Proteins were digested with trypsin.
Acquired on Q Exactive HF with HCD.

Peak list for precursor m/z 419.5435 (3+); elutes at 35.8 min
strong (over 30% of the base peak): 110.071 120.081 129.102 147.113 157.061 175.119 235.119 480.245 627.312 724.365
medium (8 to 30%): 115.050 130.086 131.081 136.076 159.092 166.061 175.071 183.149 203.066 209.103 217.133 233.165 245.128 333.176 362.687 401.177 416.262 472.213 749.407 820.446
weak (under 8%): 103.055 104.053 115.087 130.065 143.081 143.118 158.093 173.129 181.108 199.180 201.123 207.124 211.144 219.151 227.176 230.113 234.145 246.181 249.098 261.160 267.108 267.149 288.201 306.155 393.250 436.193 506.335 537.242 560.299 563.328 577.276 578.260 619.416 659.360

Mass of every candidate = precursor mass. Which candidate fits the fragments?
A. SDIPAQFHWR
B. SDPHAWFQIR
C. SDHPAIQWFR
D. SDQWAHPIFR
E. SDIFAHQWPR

SDPHAWFQIR, option B.

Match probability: 0.99
Fragment matches: 110.071 Imm-H, 120.081 Imm-F, 158.093 y1-NH3, 159.092 Imm-W, 175.071 a2, 175.119 y1, 203.066 b2, 288.201 y2, 306.155 PHA internal, 416.262 y3, 563.328 y4, 749.407 y5, 820.446 y6